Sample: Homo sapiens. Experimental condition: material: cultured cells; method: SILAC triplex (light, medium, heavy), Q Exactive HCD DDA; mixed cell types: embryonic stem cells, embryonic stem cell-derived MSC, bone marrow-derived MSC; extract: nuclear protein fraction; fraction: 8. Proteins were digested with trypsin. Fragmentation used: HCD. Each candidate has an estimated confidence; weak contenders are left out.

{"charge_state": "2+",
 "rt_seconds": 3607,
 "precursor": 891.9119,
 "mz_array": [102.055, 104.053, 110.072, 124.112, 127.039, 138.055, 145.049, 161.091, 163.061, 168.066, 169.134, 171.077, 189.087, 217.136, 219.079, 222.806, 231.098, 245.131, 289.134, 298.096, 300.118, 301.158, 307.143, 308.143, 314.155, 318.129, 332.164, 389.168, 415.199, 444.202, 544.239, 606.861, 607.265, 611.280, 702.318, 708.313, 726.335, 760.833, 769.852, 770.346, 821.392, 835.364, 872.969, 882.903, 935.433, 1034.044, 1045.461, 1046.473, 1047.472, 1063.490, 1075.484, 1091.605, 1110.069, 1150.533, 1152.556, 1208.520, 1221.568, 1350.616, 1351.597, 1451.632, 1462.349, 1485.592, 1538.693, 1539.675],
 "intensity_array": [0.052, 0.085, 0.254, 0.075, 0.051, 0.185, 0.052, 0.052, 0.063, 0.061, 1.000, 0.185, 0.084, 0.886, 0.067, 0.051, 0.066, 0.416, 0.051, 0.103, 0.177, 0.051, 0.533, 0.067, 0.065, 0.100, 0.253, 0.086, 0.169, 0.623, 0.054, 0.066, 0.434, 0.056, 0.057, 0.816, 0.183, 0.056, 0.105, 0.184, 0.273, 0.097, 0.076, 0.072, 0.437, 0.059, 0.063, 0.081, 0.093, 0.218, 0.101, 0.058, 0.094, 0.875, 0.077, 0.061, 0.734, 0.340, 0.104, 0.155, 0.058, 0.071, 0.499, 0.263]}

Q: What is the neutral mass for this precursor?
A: It comes to 1781.809 Da, via (m/z − 1.00728) × 2.

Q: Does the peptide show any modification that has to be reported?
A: Yes, this peptide has carbamidomethylation on C14.

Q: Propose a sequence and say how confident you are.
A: LMSTEASQNITYHC[Carbamidomethyl]K [0.99]

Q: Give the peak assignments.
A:
102.055	imm(E)
104.053	imm(M)
110.072	imm(H)
161.091	internal ST-CO
171.077	internal ST-H2O
189.087	internal ST
217.136	a2
219.079	internal MS
231.098	internal TE
245.131	b2
289.134	y2-H2O
298.096	internal HC[Carbamidomethyl]
300.118	internal STE-H2O
307.143	y2
314.155	b3-H2O
318.129	internal STE
332.164	b3
389.168	internal STEA
415.199	b4-H2O
444.202	y3
544.239	b5-H2O
607.265	y4
611.280	y10++
702.318	b7-H2O
708.313	y5
726.335	y12++
760.833	y13-H2O++
769.852	y13++
821.392	y6
835.364	y14++
882.903	parent-H2O++
935.433	y7
1046.473	y8-NH3
1047.472	y8-NH3 13C
1063.490	y8
1150.533	y9
1221.568	y10
1350.616	y11
1451.632	y12
1538.693	y13

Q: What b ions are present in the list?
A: b2 and b3.